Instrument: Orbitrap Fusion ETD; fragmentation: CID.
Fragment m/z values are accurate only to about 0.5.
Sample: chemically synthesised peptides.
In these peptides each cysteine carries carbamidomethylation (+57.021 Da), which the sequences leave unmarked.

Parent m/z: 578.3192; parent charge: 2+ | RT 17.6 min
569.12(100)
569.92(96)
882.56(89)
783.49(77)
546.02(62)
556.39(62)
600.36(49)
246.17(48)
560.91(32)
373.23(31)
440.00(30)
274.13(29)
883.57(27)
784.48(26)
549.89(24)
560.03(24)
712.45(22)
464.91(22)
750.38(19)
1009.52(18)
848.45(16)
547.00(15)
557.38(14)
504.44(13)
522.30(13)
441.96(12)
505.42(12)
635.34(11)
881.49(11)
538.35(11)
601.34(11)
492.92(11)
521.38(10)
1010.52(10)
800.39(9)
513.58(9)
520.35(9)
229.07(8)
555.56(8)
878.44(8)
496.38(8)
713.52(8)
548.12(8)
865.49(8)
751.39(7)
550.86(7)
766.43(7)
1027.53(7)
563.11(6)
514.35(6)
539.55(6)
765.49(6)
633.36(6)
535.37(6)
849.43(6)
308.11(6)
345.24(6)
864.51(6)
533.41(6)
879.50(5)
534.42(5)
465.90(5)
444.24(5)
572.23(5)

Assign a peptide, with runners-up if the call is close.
{"CLVARPPSQK": "near certain, 99%"}

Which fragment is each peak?
246.17	a2
274.13	b2
373.23	b3
441.96	y8^2
444.24	b4
538.35	y5-18
556.39	y5
557.38	y5 iso1
569.12	precursor-18^2
600.36	b5
601.34	b5 iso1
712.45	y6
713.52	y6 iso1
765.49	y7-18
783.49	y7
784.48	y7 iso1
865.49	y8-17
881.49	b8
882.56	y8
883.57	y8 iso1
1009.52	b9
1010.52	b9 iso1